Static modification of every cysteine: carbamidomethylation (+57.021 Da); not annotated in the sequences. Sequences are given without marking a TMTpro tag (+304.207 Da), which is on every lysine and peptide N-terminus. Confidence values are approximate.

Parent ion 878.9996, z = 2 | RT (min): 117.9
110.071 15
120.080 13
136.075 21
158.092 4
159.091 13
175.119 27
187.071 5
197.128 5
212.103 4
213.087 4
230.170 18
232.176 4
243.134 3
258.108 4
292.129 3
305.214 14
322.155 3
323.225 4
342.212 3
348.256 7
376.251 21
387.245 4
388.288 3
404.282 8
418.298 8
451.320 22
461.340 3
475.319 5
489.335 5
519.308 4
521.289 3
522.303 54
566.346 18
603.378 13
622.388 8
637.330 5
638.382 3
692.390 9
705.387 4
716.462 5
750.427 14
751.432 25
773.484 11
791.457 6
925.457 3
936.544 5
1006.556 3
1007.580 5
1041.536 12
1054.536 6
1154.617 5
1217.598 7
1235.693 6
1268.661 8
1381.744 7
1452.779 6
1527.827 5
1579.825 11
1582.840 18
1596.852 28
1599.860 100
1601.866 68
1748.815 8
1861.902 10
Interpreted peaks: 175.119 [y1+] | 522.303 [y4+] | 637.330 [y5+] | 1041.536 [y9+] | 1154.617 [y10+] | 1268.661 [y11+] | 1381.744 [y12+] | 376.251 [b1+] | 489.335 [b2+] | 603.378 [b3+] | 716.462 [b4+] | 773.484 [b5+] | 936.544 [b6+] | 1007.580 [b7+] | 1235.693 [b9+] | 158.092 [y1-NH3+] | 342.212 [y3-NH3+] | 1452.779 [b11-NH3+] | 348.256 [a1+] | 461.340 [a2+] | 292.129 [int. GYA] | 136.075 [imm Y] | 305.214 [intact tag]
Sequence: ALNLGYALDYALR [0.99]
Modifications: only the fixed ones | Elemental formula: C75[13C]7H130N18[15N]2O22 | Mass error: +0.1 ppm | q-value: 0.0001 | Protein match: Collagen alpha-3(VI) chain (Col6a3, E9PWQ3) | Location: 912-924 | Protein's organism: Mus musculus | Neutral mass: 1755.985 Da | Residues the ladder does not order: Y10-L12

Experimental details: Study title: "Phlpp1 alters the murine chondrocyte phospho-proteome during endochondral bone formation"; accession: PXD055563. Species of origin: Mus musculus. Sample conditions: material: chondrocytes; extract: total protein (unenriched); fraction: 04. Cleaved with trypsin. The experiment used Orbitrap Fusion Lumos as its mass spectrometer.